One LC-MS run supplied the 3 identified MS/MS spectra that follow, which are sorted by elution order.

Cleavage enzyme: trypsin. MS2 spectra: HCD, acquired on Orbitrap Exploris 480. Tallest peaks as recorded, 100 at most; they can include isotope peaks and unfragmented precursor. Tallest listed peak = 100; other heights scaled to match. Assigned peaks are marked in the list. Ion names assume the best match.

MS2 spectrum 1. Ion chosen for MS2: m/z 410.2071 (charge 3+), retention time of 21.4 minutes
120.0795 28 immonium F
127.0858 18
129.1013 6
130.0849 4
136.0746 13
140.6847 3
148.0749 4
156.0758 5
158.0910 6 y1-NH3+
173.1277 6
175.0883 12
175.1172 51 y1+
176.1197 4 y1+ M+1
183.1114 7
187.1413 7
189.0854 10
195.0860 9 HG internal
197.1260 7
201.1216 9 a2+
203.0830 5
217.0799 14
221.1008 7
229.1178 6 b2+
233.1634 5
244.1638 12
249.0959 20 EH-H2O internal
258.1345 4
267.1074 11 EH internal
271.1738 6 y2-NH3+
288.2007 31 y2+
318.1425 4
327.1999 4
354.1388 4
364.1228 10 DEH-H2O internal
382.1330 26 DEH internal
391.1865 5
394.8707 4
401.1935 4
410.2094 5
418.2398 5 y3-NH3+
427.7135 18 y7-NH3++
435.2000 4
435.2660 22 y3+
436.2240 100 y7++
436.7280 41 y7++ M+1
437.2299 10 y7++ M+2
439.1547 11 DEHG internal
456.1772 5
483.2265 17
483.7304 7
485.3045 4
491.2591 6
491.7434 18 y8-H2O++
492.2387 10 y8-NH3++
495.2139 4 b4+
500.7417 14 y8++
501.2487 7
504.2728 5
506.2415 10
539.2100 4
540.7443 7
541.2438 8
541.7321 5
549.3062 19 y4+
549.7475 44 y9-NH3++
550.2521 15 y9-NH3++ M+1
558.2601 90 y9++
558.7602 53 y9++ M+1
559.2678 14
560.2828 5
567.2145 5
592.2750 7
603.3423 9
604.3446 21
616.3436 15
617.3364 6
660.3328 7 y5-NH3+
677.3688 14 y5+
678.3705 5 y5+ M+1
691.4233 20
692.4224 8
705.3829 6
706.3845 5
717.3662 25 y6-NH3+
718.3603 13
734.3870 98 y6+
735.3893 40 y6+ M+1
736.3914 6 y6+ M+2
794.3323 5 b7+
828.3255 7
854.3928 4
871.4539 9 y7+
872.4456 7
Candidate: LDEHGQNFIR
Match confidence: almost certain, 99%
Close rivals: -

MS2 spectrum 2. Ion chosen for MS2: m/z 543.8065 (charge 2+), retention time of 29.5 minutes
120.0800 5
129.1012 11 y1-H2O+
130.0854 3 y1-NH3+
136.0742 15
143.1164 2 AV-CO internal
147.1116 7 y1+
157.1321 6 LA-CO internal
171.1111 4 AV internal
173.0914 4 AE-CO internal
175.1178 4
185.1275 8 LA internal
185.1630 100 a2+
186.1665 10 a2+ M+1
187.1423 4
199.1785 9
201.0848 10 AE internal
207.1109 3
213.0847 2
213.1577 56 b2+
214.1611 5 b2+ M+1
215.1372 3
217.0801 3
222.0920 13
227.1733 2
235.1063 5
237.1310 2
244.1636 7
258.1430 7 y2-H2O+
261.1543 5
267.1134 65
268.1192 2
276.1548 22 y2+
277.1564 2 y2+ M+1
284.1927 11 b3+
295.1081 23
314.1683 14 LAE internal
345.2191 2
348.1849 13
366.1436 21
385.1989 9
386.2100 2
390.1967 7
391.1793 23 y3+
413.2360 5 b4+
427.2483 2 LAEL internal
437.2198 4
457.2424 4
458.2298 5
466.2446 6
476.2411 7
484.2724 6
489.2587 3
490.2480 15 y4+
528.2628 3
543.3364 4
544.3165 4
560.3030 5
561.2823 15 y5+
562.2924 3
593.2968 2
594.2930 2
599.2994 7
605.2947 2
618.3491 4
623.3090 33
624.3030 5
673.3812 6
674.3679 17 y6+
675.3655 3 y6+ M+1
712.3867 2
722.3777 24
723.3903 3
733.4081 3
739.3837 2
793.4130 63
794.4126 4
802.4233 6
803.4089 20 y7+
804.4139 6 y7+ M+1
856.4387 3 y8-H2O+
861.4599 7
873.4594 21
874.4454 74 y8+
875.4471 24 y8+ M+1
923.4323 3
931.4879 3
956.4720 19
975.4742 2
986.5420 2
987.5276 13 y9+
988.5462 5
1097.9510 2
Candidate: VLAELAVN[Deamidated]EK
Match confidence: almost certain, 99%
Close rivals: -

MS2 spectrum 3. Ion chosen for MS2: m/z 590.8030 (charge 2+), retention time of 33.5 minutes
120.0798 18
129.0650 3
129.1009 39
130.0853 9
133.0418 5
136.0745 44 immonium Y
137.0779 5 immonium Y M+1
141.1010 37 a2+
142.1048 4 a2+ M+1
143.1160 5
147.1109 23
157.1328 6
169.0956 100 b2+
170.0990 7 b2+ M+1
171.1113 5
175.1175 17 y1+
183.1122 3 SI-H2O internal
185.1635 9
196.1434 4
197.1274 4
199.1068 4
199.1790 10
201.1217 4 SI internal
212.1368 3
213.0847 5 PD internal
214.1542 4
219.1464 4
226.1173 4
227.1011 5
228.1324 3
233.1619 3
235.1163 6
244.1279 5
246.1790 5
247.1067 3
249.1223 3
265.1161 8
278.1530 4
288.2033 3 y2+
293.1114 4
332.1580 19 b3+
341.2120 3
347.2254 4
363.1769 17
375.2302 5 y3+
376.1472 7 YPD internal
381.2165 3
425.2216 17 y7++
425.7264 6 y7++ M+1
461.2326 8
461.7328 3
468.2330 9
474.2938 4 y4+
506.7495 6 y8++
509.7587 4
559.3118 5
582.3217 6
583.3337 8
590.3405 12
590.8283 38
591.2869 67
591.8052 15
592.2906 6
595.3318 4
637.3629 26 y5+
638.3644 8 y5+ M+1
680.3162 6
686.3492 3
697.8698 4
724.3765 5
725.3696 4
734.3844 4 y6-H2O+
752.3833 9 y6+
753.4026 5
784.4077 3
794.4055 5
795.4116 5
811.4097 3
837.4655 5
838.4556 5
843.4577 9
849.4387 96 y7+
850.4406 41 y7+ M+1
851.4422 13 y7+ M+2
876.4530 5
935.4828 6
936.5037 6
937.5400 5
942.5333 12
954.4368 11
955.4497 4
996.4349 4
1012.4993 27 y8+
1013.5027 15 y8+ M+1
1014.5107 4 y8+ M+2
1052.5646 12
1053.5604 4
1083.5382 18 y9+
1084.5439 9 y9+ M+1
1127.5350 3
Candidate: PAYPDYVSIR
Match confidence: almost certain, 99%
Close rivals: -